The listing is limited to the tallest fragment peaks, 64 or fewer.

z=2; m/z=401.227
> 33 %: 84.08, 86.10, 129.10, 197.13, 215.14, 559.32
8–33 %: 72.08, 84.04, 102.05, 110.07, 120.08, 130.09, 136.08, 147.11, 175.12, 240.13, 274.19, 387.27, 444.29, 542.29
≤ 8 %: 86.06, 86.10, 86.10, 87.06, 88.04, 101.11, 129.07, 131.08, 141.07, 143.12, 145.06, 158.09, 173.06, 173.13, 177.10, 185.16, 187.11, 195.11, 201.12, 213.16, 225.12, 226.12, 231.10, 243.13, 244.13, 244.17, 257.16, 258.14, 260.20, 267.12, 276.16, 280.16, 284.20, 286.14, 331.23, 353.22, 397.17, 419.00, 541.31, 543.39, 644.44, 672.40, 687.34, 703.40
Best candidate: ELN(+0.98)GLVR, 99%
PTMs: deamidation on N3
Monoisotopic mass: 800.4392 Da
Explained intensity: 55%
Backbone bonds with an ion: 6 of 6
Order not shown by the fragments: none
Peak annotations: 72.08 immonium V | 84.04 immonium E-H2O | 86.10 immonium L/I | 102.05 a(1) | 145.06 int. N(+0.98)G-CO | 158.09 y(1)-NH3 | 173.06 int. N(+0.98)G | 175.12 y(1) | 185.16 int. LV-CO | 213.16 int. LV | 215.14 a(2) | 225.12 b(2)-H2O | 243.13 b(2) | 257.16 y(2)-NH3 | 274.19 y(2) | 280.16 y(5)++ | 286.14 int. LN(+0.98)G | 387.27 y(3) | 397.17 b(4)-H2O | 444.29 y(4) | 542.29 y(5)-NH3 | 559.32 y(5) | 672.40 y(6)

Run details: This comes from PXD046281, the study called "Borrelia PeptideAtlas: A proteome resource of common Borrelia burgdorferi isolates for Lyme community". The sample derives from Borreliella burgdorferi. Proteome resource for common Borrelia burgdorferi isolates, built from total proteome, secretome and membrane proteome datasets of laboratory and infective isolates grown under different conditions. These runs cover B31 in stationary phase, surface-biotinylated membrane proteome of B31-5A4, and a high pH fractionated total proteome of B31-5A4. Sample conditions: run type: fraction series; strain: B31-5A4; extract: total proteome, high pH reversed-phase fractionation; fraction: fraction 1.